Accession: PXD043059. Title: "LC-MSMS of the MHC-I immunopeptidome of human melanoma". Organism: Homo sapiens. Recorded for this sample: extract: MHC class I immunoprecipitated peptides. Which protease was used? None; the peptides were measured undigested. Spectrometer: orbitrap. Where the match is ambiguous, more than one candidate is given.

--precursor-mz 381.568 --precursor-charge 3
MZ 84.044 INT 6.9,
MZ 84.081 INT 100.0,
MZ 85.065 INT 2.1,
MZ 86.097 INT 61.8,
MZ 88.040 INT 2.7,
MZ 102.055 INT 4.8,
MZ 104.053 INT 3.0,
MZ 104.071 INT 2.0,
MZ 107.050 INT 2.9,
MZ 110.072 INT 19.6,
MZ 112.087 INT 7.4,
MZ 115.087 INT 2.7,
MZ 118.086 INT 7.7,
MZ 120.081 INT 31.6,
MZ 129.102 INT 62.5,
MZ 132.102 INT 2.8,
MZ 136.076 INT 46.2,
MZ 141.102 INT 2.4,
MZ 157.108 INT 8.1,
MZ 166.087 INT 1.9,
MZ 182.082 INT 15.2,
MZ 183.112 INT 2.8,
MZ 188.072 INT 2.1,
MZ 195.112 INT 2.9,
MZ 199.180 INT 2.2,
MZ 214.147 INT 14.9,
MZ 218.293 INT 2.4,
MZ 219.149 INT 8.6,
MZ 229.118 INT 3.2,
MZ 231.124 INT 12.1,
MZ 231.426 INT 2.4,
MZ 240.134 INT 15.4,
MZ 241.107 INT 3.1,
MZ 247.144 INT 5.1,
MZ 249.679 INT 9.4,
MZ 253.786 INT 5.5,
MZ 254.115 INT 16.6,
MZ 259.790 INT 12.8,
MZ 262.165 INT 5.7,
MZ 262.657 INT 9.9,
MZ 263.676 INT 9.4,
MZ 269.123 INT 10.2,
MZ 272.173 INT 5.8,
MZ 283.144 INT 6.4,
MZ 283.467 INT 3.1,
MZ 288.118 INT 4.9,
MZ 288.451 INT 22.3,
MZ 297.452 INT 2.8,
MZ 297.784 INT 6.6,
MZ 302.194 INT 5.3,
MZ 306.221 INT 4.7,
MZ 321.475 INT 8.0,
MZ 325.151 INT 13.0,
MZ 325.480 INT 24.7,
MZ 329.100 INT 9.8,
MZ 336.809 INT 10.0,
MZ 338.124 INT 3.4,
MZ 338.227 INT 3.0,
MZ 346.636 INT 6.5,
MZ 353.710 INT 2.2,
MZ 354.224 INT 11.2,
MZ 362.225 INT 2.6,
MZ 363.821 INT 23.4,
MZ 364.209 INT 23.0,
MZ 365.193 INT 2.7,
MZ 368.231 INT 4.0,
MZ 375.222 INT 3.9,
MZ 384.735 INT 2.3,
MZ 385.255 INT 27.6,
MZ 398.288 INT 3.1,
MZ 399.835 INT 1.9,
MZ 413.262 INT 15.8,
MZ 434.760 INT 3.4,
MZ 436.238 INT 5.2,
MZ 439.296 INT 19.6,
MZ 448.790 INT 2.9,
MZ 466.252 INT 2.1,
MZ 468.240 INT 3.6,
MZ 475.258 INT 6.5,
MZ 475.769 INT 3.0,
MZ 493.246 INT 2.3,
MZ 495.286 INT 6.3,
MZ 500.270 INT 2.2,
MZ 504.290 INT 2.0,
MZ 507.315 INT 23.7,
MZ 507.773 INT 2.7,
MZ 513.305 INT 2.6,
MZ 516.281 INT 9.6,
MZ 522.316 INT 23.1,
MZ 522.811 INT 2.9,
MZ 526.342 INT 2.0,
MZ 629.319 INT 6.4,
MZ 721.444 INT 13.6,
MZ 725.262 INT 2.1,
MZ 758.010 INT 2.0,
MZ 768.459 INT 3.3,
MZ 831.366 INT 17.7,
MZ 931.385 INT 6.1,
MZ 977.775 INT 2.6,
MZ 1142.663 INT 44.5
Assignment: RQKLIEKEV (0.85)
Modified residues: none; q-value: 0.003; Taxon: Homo sapiens; Residues whose order the peaks leave open: R1-K3, I5-E6
Ions assigned:
- immonium E-H2O, 84.04
- immonium K-NH3, 84.08
- immonium L/I, 86.10
- immonium E, 102.06
- immonium R-NH3, 112.09
- y1, 118.09
- y2-H2O, 229.12
- b4++, 263.68
- y3, 375.22
- b6++, 384.74
- b3, 413.26
- b7++, 448.79
- b8++, 513.31
- b4, 526.34
- b6, 768.46